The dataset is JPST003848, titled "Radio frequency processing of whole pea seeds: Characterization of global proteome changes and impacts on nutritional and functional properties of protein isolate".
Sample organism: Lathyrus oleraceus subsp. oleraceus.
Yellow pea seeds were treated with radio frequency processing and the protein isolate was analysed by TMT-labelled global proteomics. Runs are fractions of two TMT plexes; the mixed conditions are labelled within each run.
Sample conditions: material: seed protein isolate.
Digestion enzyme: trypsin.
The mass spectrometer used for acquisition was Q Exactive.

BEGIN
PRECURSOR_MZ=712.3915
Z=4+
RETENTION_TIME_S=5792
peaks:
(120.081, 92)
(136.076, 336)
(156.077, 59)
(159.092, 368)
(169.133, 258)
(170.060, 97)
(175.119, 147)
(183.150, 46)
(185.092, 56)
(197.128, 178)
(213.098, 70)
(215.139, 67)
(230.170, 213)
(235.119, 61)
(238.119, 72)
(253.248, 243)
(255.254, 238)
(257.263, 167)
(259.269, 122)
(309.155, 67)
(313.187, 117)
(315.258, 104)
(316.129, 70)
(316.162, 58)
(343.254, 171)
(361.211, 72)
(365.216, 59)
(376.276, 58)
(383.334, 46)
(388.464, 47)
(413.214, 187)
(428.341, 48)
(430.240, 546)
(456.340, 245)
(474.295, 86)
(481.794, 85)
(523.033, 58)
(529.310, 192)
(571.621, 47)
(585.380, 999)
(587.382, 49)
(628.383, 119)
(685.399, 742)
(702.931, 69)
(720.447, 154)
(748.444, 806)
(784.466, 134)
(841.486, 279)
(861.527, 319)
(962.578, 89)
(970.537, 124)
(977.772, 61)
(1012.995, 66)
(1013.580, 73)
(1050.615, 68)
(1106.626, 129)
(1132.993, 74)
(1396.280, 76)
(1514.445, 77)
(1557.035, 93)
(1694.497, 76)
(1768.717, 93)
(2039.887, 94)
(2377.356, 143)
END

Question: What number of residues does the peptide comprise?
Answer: Its length is 25 residues.

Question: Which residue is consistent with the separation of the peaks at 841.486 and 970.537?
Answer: That is a gap of 129.051, so it matches glutamate (E) (residue mass 129.043).

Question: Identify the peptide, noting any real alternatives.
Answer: [TMT6plex]-LIEYITSGPVVSMAWEGVGVVPSAR
ID confidence: 99%

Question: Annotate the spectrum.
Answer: 136.076 Imm-Y, 159.092 Imm-W, 169.133 internal-PV-CO, 175.119 y1, 185.092 internal-PS, 197.128 internal-PV, 215.139 internal-IT, 230.170 intact tag, 313.187 internal-GVGV, 315.258 a1, 316.129 internal-WE, 316.162 y3-NH3, 343.254 b1, 413.214 y4-NH3, 428.341 a2, 430.240 y4, 456.340 b2, 529.310 y5, 585.380 b3, 628.383 y6, 685.399 y7, 720.447 a4, 748.444 b4, 784.466 y8, 841.486 y9, 861.527 b5, 962.578 b6, 970.537 y10, 1106.626 b8

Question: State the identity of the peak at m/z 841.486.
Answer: The signal at m/z 841.486 corresponds to y9, namely the last 9 residues (GVGVVPSAR), charge 1+.

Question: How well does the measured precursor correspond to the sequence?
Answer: The calculated m/z is 712.3885, so the error is +4.1 ppm.